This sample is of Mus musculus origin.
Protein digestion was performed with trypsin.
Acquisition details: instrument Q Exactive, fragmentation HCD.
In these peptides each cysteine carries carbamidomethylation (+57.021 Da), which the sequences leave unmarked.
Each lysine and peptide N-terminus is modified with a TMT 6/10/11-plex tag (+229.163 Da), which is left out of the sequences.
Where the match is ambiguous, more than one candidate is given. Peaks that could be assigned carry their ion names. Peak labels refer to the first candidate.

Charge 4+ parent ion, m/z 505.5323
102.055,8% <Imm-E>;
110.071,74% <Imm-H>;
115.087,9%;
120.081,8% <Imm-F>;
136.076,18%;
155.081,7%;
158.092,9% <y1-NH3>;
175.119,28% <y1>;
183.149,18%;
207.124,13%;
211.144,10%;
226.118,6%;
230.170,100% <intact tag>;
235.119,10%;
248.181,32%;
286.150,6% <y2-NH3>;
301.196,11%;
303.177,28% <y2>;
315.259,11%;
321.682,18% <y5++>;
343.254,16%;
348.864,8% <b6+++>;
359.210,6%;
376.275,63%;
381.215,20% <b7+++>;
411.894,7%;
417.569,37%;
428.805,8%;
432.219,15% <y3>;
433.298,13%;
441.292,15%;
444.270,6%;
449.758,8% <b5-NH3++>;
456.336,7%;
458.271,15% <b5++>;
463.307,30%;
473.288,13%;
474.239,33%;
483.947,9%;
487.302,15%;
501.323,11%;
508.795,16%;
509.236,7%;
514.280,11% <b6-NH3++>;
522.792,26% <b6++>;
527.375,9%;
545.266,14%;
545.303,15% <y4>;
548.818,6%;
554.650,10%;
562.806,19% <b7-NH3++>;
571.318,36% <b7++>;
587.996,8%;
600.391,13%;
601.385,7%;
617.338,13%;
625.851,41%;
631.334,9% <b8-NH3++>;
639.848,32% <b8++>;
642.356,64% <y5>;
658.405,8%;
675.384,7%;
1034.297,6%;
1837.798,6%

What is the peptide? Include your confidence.
  RRFPEEPHVPLEQR 99%

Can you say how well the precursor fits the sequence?
The calculated m/z equals 505.5326; accordingly, the error equals -0.6 ppm.

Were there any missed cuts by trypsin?
2, located after R1 and R2.

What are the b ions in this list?
b5, b6, b7 and b8.

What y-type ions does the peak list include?
y1, y2, y3, y4 and y5.